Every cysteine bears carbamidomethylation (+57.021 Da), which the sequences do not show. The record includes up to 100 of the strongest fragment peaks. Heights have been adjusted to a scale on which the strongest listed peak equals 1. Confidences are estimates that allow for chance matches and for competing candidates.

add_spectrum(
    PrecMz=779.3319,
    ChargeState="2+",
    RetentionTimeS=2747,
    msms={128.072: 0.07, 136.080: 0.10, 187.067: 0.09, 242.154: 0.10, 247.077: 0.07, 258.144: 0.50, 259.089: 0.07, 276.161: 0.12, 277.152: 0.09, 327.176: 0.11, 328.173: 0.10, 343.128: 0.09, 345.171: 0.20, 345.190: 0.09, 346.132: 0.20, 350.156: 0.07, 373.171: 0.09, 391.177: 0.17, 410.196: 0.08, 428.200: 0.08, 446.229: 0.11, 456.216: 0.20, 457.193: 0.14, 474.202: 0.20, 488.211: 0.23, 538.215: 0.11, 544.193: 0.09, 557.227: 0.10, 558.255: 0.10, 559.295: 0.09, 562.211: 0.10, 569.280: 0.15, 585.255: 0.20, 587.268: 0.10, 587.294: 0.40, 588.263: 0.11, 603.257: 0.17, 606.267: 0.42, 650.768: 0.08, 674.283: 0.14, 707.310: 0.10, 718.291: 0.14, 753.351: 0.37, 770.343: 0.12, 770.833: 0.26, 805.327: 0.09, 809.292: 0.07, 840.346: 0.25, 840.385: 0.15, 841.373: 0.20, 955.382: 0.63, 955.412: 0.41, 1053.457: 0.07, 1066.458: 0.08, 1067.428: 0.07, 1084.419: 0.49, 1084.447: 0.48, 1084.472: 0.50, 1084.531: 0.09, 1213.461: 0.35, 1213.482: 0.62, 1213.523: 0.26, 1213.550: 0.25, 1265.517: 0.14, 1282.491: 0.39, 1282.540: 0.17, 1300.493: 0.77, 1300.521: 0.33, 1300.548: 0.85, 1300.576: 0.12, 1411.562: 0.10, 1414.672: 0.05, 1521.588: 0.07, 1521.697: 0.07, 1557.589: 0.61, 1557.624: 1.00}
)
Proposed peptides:
* SGLSEEDSFTNDEK, 0.99
Modified residues: none | Chemical formula: C63H96N16O30 | Monoisotopic mass: 1556.6478 Da | Mass error: +0.9 ppm | Bond coverage: 12 of 13 | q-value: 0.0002 | Protein match: Solute carrier family 43 member 3 (D915_006870, A0A4E0R4E6) | Protein's organism: Fasciola hepatica | Measured neutral mass: 1556.649 Da | Order not shown by the fragments: S1-G2
Peak assignments: 258.144 b3+, 345.171 b4+, 373.171 y3-H2O+, 391.177 y3+, 456.216 b5-H2O+, 585.255 b6-H2O+, 588.263 y5-H2O+, 603.257 b6+, 606.267 y5+, 650.768 y11++, 707.310 y12++, 718.291 b7+, 753.351 y6+, 805.327 b8+, 840.385 y7+, 955.412 y8+, 1053.457 b10+, 1067.428 y9-NH3+, 1084.447 y9+, 1213.482 y10+, 1282.491 b12+, 1300.521 y11+, 1411.562 b13+

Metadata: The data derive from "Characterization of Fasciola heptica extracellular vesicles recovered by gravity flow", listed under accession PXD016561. This one is from Fasciola hepatica. Sample conditions: material: extracellular vesicles from excretory-secretory products; time: adult stage, 5 h culture; extract: gravity flow dialysis isolation. The protease here was trypsin.